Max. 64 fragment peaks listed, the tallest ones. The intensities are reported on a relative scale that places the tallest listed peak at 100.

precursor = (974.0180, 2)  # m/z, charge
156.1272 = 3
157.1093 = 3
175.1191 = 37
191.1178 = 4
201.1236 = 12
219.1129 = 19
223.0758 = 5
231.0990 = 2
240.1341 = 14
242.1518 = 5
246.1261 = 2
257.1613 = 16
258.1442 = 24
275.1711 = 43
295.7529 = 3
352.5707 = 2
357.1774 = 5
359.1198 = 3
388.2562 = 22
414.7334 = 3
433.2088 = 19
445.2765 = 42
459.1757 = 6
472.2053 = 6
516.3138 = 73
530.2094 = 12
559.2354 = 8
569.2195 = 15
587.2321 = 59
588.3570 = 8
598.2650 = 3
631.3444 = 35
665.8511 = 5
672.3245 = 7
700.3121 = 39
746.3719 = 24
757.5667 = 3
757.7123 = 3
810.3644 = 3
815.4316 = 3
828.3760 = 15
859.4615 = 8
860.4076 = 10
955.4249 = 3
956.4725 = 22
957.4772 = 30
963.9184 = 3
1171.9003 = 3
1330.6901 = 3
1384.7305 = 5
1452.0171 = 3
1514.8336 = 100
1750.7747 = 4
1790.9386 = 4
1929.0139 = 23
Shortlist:
* AFVDIANEIGLSESAVRR: probable
Elemental formula: C84H139N25O28; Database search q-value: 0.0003; Organism: Nitrososphaera viennensis; Order taken from the database: A1-F2, I5-A6, N7-E8, I9-E13, S14-R17
Peaks accounted for: 1514.8336 -> y14, 175.1191 -> y1, 258.1442 -> int. GLS, 956.4725 -> b9-NH3, 433.2088 -> b4, 219.1129 -> b2, 240.1341 -> int. GLS-H2O, 860.4076 -> b8, 588.3570 -> y5, 665.8511 -> y12(2+), 357.1774 -> int. NEI, 1384.7305 -> y13-NH3, 191.1178 -> a2, 815.4316 -> y15(2+), 157.1093 -> y1-H2O

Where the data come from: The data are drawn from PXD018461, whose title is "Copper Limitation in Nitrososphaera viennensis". The sample was sourced from Nitrososphaera viennensis EN76. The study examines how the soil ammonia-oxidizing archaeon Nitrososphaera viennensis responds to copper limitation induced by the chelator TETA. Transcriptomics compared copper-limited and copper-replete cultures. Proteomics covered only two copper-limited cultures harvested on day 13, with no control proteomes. Sample conditions: strain: EN76; material: cells; treatment: copper limitation (TETA chelator); time: 13 days; extract: TRIzol protein extract. Protease used: trypsin. These spectra were measured on Q Exactive Plus. Multiply charged fragments may be listed at their singly charged m/z, since the data were charge-deconvoluted.